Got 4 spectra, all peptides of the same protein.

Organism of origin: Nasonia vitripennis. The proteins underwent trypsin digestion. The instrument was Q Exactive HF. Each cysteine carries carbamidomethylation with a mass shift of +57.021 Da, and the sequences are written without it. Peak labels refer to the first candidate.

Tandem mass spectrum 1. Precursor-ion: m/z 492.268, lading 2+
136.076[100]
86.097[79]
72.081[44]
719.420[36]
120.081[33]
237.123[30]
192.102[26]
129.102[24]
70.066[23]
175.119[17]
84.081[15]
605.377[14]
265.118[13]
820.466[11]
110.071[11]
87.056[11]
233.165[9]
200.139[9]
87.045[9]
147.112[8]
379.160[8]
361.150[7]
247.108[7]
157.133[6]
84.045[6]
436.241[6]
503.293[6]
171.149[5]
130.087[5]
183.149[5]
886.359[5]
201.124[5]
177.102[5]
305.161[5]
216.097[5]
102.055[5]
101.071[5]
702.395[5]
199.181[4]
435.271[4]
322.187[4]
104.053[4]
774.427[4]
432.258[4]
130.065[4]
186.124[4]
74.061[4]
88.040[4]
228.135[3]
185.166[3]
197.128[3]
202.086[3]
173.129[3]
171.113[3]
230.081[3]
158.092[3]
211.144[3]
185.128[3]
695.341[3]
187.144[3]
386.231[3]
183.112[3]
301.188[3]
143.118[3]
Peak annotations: 175.119 (y1), 322.187 (y2), 435.271 (y3), 605.377 (y5), 719.420 (y6), 820.466 (y7), 265.118 (b2), 379.160 (b3), 158.092 (y1-NH3), 305.161 (y2-NH3), 702.395 (y6-NH3), 247.108 (b2-H2O), 361.150 (b3-H2O), 237.123 (a2), 143.118 (IG-CO internal), 171.113 (IG internal), 200.139 (NI-CO internal), 216.097 (TN internal), 228.135 (NI internal), 74.061 (imm T), 86.097 (imm L/I), 87.056 (imm N), 120.081 (imm F), 136.076 (imm Y)
Proposed sequence: YTNIGLFR
ID confidence: very strong, 99%

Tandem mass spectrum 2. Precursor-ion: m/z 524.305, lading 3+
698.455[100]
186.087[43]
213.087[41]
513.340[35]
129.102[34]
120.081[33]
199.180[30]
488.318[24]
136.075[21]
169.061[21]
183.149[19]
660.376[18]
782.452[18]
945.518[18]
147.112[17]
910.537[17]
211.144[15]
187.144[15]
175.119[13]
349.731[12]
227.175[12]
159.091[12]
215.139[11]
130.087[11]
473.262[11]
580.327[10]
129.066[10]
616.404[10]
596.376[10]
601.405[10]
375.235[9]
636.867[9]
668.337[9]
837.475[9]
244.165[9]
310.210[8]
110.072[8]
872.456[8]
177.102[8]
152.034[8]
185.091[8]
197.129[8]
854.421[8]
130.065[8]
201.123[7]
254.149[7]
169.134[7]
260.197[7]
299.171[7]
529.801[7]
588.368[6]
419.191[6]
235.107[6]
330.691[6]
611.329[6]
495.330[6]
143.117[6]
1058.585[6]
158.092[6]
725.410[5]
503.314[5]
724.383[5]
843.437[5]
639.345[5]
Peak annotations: 147.112 (y1), 260.197 (y2), 588.368 (y5), 782.452 (y7), 945.518 (y8), 473.262 (y8++), 1058.585 (y9), 529.801 (y9++), 580.327 (y10++), 636.867 (y11++), 186.087 (b2), 299.171 (b3), 129.102 (y1-H2O), 130.087 (y1-NH3), 169.061 (b2-NH3), 158.092 (a2), 110.072 (imm H), 136.075 (imm Y)
Proposed sequence: GQLLTLYGHSLQLK
ID confidence: very strong, 99%

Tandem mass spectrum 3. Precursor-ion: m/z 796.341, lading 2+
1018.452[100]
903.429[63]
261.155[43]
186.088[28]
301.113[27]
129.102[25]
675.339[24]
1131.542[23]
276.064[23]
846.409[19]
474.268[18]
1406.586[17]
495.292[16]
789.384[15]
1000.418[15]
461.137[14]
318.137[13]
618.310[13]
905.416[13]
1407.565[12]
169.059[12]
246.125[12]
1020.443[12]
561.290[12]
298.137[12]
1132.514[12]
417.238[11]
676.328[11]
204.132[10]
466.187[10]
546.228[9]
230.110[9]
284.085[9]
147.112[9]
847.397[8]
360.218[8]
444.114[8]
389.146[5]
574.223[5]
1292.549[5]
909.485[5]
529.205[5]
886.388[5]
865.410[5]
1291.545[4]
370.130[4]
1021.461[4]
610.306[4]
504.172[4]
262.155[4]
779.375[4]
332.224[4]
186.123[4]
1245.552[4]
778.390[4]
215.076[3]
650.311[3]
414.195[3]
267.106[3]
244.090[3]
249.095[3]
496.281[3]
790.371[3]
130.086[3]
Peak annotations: 147.112 (y1), 204.132 (y2), 261.155 (y3), 360.218 (y4), 417.238 (y5), 474.268 (y6), 561.290 (y7), 618.310 (y8), 675.339 (y9), 789.384 (y10), 846.409 (y11), 903.429 (y12), 1018.452 (y13), 1131.542 (y14), 1291.545 (y15), 1406.586 (y16), 186.088 (b2), 301.113 (b3), 461.137 (b4), 574.223 (b5), 129.102 (y1-H2O), 130.086 (y1-NH3), 186.123 (y2-H2O), 886.388 (y12-NH3), 169.059 (b2-NH3), 284.085 (b3-NH3), 444.114 (b4-NH3), 546.228 (a5), 244.090 (QD internal), 276.064 (DC internal), 389.146 (DCI internal), 504.172 (DCID internal), 1292.549 (y15 iso1)
Proposed sequence: GQDCIDGGNGGSGGVGGK
ID confidence: very strong, 99%

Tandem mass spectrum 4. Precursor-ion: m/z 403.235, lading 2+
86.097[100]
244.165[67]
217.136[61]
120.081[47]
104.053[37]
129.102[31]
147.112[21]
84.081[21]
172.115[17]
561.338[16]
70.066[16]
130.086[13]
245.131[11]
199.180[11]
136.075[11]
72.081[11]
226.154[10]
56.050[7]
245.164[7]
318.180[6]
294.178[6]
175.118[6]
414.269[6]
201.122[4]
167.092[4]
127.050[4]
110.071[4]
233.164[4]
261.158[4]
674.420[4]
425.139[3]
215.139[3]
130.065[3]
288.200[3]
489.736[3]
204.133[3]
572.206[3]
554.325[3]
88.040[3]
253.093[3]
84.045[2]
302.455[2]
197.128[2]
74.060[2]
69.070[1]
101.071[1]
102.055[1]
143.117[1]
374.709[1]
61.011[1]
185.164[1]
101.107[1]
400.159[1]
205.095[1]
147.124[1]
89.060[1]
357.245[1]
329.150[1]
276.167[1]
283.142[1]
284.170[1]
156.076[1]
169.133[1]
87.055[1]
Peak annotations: 147.112 (y1), 244.165 (y2), 357.245 (y3), 414.269 (y4), 561.338 (y5), 674.420 (y6), 245.131 (b2), 129.102 (y1-H2O), 130.086 (y1-NH3), 226.154 (y2-H2O), 217.136 (a2), 205.095 (FG internal), 233.164 (LF-CO internal), 261.158 (LF internal), 318.180 (LFG internal), 70.066 (imm P), 84.081 (imm K-NH3), 86.097 (imm L/I), 101.107 (imm K), 104.053 (imm M), 120.081 (imm F)
Proposed sequence: MLFGIPK
ID confidence: very strong, 99%

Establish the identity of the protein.
G domain-containing protein (107980959, A0A7M7J2Y3).